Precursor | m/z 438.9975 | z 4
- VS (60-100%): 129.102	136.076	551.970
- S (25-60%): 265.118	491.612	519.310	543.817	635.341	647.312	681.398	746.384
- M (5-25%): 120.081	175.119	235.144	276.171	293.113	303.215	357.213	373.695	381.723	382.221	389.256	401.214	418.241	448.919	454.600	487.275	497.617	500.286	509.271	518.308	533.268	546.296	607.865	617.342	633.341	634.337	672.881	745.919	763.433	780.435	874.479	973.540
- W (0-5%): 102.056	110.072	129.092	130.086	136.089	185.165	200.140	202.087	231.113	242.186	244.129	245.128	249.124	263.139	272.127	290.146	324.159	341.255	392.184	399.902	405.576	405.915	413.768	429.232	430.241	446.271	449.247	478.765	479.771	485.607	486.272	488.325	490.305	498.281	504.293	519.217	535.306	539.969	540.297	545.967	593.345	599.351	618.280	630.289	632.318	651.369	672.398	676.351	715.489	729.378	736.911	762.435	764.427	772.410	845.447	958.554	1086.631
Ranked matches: {"VYEFKIVKVNDDRK": "99%"}
Formula: C80H129N21O23
Theoretical neutral mass: 1751.9570 Da
Explained intensity: 67%
Backbone bonds with an ion: 12 of 13
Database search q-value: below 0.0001
Source protein: 30S ribosomal protein S1 (Amuc_0247, B2UME1)
Measured neutral mass: 1751.961 Da
What each peak is: 102.056 imm(E), 120.081 imm(F), 129.102 y1-H2O+, 130.086 y1-NH3+, 136.076 imm(Y), 235.144 a2+, 242.186 internal KI, 245.128 b2-H2O+, 263.139 b2+, 265.118 internal YE-CO, 276.171 internal FK, 293.113 internal YE, 303.215 y2+, 324.159 y5++, 341.255 internal KIV, 373.695 y6++, 389.256 internal FKI, 392.184 b3+, 401.214 y3-NH3+, 405.576 y10+++, 405.915 y10+++ iso1, 418.241 y3+, 429.232 y7-NH3++, 454.600 y11+++, 478.765 y8-NH3++, 487.275 y8++, 488.325 internal FKIV, 497.617 y12+++, 504.293 b8++, 533.268 y4+, 535.306 y9-NH3++, 543.817 y9++, 551.970 y13+++, 599.351 y10-NH3++, 607.865 y10++, 630.289 y5-NH3+, 647.312 y5+, 672.398 y11-H2O++, 672.881 y11-NH3++, 681.398 y11++, 736.911 y12-H2O++, 745.919 y12++, 746.384 y6+, 780.435 b6+, 874.479 y7+, 973.540 y8+, 1086.631 y9+

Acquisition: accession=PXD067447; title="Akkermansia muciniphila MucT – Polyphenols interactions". The analysed material came from Akkermansia muciniphila ATCC BAA-835. Cleavage enzyme: trypsin. Note that the data were acquired on Orbitrap Exploris 480 with HCD fragmentation.